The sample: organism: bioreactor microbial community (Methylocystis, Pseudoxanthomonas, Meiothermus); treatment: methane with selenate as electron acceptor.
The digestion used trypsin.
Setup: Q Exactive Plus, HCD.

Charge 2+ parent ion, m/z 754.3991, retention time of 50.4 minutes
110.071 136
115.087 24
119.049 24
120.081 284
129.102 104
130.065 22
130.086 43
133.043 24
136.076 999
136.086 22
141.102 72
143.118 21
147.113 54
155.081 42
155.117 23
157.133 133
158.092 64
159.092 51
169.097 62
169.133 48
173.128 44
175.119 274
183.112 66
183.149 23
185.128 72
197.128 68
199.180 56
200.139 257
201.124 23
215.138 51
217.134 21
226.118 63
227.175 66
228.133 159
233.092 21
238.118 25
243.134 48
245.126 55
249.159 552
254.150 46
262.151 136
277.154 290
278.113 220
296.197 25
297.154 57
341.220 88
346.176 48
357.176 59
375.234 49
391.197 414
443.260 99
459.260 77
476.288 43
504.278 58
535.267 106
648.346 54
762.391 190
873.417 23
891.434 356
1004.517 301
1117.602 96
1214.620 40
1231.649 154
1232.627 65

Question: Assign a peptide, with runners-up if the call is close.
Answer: LYNLLENLC[+57.0215]ISR
Certainty: 0.99

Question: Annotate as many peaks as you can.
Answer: imm C(cam) (133.04), imm Y (136.08), y1-NH3 (158.09), int IS-CO (173.13), y1 (175.12), int IS-H2O (183.11), int LL-CO (199.18), int NL-CO (200.14), int IS (201.12), int LE-CO (215.14), int LL (227.18), int NL (228.13), int LE (243.13), y2-NH3 (245.13), a2 (249.16), y2 (262.15), b2 (277.15), int YN (278.11), int NLL (341.22), int LEN (357.18), y3 (375.23), b3 (391.20), a4 (476.29), b4 (504.28), y4 (535.27), y5 (648.35), y6 (762.39), y7-H2O (873.42), y7 (891.43), y8 (1004.52), y9 (1117.60), y10-NH3 (1214.62), y10 (1231.65)

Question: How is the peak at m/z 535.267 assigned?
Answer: The ion at m/z 535.267 is y4, corresponding to the last 4 residues (CISR), charge 1+.

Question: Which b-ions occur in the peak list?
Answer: b2, b3 and b4.

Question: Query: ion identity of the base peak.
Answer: The peak at m/z 136.076 is imm Y: the immonium ion of tyrosine.

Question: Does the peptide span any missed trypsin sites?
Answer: The peptide contains none.